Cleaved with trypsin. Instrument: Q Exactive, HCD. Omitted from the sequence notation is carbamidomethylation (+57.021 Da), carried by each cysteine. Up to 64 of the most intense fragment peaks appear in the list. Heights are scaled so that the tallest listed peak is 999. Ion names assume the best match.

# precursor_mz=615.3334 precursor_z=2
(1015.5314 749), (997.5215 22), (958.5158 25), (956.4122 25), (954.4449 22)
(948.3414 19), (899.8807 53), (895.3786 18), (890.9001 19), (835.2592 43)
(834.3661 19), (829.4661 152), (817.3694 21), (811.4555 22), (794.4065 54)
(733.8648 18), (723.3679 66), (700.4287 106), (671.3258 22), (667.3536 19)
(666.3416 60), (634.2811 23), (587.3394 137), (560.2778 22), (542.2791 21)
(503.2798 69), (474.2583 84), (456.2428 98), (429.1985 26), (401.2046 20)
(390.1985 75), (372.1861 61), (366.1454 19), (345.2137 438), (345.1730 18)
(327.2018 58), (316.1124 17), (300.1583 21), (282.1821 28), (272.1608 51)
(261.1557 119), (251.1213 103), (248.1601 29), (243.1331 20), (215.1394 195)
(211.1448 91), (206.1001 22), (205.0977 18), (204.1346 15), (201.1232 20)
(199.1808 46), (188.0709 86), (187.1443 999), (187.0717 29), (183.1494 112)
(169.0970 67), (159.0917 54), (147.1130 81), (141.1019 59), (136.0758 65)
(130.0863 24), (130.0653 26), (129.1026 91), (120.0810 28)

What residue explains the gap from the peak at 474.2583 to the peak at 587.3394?
Peak-to-peak difference 113.0811; matches leucine or isoleucine (L/I), residue mass 113.0841.

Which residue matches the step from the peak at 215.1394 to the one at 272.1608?
The spacing comes out at 57.0214. That corresponds to glycine (G), residue mass 57.0215.

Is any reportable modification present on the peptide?
Nope.

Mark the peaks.
129.1026: y1-H2O
130.0863: y1-NH3
147.1130: y1
187.0717: int GE
187.1443: a2
215.1394: b2
243.1331: int EL
248.1601: y2
272.1608: b3
300.1583: int LGE
316.1124: int GEE
327.2018: y3-H2O
345.2137: y3
401.2046: b4
429.1985: int LGEE
456.2428: y4-H2O
474.2583: y4
587.3394: y5
700.4287: y6
811.4555: y7-H2O
829.4661: y7
958.5158: y8
997.5215: y9-H2O
1015.5314: y9

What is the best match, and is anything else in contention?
{"TLGEELLEPTK": "almost certain, 99%"}

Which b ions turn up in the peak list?
b2, b3 and b4.

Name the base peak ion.
The signal at m/z 187.1443 is annotated a2: the first 2 residues (TL), charge 1+, minus CO.